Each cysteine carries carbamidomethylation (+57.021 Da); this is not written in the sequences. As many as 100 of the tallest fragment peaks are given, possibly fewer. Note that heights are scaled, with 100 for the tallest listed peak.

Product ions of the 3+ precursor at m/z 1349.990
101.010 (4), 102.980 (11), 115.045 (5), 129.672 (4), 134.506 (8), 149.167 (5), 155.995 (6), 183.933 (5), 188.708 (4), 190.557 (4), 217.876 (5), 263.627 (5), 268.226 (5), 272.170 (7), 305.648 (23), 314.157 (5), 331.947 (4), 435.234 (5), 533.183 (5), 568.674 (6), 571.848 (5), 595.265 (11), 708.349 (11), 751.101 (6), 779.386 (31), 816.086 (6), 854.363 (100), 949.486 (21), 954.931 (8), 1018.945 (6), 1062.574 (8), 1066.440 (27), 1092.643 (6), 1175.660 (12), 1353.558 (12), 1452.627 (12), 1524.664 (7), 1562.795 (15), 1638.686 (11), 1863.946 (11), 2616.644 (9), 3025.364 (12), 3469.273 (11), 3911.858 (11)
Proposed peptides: {"(-17.03)-QREEQAEPDGTEVADKAAYLTSLNSADLLK(+42.01)ALCYPR": "90%"}
Cleavages seen: 16 of 35
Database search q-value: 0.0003
From protein: Myosin-4 (Myh4, Q5SX39)
Protein positions: 371-406
Neutral mass: 4046.948 Da
Stretches of unproven order: Q1-E7, P8-D9, G10-E12, A14-D15, K16-A18, Y19-L20, T21-L23, N24-D27, P35-R36
Peak identities:
mz,ion
272.17,y(2) +PR
435.23,y(3) +Y
595.27,y(4) +C
708.35,y(5) +L
779.39,y(6) +A
949.49,y(7) +K(+42.01)
1062.57,y(8) +L
1175.66,y(9) +L
1562.80,y(13)
1863.95,y(16) +TSL
854.36,b(7)
1066.44,b(9) +PD
1353.56,b(12) +GTE
1452.63,b(13) +V
1638.69,b(15) +AD
954.93,b(18)++ +KAA

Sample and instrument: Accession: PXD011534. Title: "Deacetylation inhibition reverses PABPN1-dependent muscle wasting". The sample under study is from Mus musculus. Muscle protein reduced (DTT), alkylated (IAA), trypsin-digested; acetyl-lysine peptides enriched with PTMScan immunoaffinity beads, C18 cleanup; one-hour gradient on Q Exactive HF, technical duplicates. Experimental condition: genotype: PABPN1 knockdown (shRNA); extract: acetyl-lysine peptide enrichment. The enzyme used for digestion was trypsin.